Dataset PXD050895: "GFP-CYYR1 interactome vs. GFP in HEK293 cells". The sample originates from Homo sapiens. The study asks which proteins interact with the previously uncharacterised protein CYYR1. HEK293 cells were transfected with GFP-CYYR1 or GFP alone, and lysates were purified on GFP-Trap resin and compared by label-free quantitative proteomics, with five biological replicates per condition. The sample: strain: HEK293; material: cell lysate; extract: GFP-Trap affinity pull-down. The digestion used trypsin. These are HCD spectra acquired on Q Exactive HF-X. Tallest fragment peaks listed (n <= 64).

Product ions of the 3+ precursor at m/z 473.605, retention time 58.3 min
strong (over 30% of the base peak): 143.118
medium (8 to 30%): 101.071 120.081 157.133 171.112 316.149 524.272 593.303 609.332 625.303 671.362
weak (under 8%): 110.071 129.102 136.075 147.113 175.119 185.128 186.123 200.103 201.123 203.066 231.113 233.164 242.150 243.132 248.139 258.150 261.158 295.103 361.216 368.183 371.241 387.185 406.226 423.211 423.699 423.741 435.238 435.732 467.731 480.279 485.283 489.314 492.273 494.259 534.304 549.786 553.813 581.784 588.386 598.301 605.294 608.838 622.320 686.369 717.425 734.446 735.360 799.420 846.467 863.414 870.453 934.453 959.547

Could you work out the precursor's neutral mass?
A neutral mass of 1417.793 Da follows from (m/z − 1.00728) × 3.

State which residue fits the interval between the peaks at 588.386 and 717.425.
The gap is 129.039, which matches glutamate (E), residue mass 129.043.

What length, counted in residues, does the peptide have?
12 residues in total.

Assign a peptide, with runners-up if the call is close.
ALQFLEEVKVSR
Match confidence: very strong

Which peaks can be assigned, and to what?
157.133 a2
609.332 y10-NH3^2+
120.081 Imm-F
101.071 Imm-Q
185.128 b2
175.119 y1
608.838 y10-H2O^2+
846.467 y7
553.813 y9^2+
480.279 y8^2+
489.314 y4
717.425 y6
959.547 y8
588.386 y5
361.216 y3
423.741 y7^2+
Likely also present: GISDLAQHYLM(ox)R, 3+, precursor 473.91. Ions: b2 171.112, y3 435.238, y4 598.301, y5 735.360, y6 863.414, y7 934.453